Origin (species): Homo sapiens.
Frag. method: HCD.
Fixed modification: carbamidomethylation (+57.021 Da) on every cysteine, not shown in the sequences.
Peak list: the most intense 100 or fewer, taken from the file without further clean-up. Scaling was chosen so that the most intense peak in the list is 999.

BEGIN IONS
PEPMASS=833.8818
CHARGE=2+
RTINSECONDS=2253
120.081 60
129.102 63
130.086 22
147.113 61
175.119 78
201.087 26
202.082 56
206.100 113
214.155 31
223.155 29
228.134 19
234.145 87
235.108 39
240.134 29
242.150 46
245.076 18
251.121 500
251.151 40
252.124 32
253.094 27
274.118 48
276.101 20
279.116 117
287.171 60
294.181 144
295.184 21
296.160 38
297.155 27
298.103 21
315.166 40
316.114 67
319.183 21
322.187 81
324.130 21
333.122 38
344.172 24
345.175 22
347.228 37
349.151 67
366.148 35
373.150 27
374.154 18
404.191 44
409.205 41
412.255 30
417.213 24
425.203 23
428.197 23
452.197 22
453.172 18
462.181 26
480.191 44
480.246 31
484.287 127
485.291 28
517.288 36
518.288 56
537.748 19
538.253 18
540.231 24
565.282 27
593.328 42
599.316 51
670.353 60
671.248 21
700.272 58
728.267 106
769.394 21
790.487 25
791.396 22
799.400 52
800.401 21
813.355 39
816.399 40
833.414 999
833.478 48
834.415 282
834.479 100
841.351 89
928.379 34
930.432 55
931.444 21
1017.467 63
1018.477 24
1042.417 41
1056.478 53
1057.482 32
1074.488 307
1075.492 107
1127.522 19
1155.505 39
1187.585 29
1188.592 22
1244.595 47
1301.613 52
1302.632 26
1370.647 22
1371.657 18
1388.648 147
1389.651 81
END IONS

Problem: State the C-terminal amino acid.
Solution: Lysine, i.e. K.

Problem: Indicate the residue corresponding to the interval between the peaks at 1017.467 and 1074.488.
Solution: Subtraction gives 57.021, which matches the residue mass of glycine (G) (57.021).

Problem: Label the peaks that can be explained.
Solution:
251.12,a2
1074.49,y10
1388.65,y14
484.29,y4
279.12,b2
1075.49,y10 isotope
234.15,y2
1389.65,y14 isotope
349.15,internal-FSGG
316.11,internal-EAD
129.10,y1-H2O
1017.47,y9
147.11,y1
120.08,imm. F
670.35,y6
202.08,internal-SGG
930.43,y8
1056.48,y10-H2O
799.40,y7
1301.61,y13
599.32,y5
1244.60,y12
480.19,b5
251.15,internal-HI
315.17,internal-SGGI
235.11,internal-FS
347.23,y3
366.15,b3
252.12,a2 isotope
1057.48,y10-H2O isotope
223.16,internal-HI-CO
485.29,y4 isotope
253.09,internal-DH
462.18,b5-H2O
201.09,internal-EA
1018.48,y9 isotope
1370.65,y14-H2O
130.09,y1-NH3
452.20,a5
324.13,internal-ADH
298.10,internal-EAD-H2O
800.40,y7 isotope
276.10,internal-GSM
228.13,internal-GGI
537.75,y10^2
1371.66,y14-H2O isotope
538.25,y10^2 isotope
453.17,internal-EADH

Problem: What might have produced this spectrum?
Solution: MFSGGIGSMEADHISK
Assignment confidence: 99%

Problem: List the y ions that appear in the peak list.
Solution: y1, y2, y3, y4, y5, y6, y7, y8, y9, y10, y12, y13 and y14.

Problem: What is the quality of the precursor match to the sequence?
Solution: Taking 833.8818 as the calculated m/z, the error equals 0.0 ppm.